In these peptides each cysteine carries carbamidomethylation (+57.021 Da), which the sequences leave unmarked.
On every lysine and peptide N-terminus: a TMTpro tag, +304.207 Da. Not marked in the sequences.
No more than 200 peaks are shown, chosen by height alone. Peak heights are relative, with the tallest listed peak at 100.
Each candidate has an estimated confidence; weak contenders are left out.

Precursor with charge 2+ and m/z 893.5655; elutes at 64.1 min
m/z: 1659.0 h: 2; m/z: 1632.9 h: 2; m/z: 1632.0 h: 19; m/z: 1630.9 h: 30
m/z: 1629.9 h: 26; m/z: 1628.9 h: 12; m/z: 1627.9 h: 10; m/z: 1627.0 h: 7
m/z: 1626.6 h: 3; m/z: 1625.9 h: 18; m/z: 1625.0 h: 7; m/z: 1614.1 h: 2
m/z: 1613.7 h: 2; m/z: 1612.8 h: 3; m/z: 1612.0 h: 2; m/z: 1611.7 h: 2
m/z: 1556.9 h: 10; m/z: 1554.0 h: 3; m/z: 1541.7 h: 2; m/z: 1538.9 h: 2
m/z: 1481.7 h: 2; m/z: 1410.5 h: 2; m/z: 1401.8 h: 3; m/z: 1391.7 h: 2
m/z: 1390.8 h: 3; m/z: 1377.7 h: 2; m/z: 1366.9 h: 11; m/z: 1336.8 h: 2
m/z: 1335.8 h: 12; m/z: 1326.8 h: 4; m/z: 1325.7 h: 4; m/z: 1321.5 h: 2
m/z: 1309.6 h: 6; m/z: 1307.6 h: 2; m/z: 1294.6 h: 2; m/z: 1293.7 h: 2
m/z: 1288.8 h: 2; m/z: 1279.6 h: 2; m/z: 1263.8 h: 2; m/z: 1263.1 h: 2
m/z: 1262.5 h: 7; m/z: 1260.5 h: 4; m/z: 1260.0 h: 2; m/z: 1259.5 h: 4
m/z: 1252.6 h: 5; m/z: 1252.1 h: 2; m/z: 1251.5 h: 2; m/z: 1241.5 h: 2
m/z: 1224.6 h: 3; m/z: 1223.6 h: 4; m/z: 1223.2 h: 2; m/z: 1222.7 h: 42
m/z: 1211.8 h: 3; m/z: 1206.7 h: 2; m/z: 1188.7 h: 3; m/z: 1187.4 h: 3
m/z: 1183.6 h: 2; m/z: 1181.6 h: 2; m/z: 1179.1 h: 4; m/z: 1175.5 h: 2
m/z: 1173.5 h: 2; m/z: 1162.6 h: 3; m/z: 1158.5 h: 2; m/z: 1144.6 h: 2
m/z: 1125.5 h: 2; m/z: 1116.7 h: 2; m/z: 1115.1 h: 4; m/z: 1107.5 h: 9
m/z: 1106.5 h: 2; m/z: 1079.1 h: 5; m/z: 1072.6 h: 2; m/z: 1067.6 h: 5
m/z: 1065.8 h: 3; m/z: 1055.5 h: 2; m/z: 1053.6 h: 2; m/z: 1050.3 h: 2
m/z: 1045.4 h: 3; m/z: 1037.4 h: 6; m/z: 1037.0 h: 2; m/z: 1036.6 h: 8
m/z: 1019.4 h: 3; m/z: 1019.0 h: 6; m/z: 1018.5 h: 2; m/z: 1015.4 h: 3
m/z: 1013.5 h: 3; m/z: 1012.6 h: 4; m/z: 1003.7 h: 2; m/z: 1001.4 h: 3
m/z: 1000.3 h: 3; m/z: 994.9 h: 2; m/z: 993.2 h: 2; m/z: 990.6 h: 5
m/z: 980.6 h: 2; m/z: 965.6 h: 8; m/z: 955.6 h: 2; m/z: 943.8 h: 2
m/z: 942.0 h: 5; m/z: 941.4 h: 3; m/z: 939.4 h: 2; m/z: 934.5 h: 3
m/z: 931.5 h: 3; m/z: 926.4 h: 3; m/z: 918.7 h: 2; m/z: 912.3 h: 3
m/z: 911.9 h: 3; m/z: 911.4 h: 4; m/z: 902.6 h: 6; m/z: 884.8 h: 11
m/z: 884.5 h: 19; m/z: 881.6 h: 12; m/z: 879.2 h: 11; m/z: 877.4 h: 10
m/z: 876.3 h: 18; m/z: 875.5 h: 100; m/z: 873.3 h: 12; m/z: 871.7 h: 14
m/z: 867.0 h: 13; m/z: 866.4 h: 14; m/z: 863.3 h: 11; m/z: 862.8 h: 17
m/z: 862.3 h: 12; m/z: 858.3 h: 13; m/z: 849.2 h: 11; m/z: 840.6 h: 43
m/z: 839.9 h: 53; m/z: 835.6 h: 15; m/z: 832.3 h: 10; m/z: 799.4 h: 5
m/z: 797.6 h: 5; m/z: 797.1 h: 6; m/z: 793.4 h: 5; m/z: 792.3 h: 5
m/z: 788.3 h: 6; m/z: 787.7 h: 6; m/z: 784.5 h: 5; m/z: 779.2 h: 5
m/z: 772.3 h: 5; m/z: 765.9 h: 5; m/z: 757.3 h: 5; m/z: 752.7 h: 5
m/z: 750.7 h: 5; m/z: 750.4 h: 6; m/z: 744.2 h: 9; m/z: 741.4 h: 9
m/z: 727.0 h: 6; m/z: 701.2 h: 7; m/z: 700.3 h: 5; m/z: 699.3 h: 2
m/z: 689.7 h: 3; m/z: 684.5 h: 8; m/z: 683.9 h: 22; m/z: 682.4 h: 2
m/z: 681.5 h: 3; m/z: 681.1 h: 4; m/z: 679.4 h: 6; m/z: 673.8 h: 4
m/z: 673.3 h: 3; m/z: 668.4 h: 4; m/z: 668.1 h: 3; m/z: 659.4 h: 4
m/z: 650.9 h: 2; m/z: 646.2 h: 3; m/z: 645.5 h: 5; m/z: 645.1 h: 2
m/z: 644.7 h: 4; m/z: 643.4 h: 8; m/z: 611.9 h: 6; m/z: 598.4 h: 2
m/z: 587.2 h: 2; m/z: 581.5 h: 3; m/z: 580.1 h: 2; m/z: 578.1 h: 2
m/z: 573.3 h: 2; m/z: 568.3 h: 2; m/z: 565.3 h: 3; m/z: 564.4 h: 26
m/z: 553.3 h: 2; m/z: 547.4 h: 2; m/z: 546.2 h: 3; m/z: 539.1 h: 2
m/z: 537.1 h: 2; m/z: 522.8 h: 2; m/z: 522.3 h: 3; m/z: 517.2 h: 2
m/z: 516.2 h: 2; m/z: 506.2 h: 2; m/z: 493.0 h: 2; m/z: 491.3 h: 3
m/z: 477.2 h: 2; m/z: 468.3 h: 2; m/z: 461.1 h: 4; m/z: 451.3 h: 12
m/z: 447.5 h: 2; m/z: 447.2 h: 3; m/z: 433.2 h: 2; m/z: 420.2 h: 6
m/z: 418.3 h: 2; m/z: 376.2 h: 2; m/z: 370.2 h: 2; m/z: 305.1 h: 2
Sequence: DKLAADLK (0.99)
Molecular formula: C62[13C]21H143N13[15N]6O22; Monoisotopic mass: 1785.1182 Da; Precursor mass error: -1.0 ppm; Share of listed intensity explained: 17%; Bonds covered: 6 of 7; Neutral mass: 1785.116 Da
Peak labels:
420.2 b1
451.3 y1
564.4 y2
565.3 y2 13C
679.4 y3
683.9 y7^2
750.4 y4
835.6 b2-NH3
884.5 precursor-H2O^2
965.6 b3
1036.6 b4
1107.5 b5
1222.7 b6
1335.8 b7
1336.8 b7 13C
1366.9 y7

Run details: The sample derives from Streptomyces formicae. Recorded for this sample: material: whole-cell biomass; medium: SFM agar; time: 5 days growth. Protease for the digest: trypsin. Note that the data were acquired on Orbitrap Eclipse with CID fragmentation. Fragment masses are of low resolution, good to about 0.5 m/z.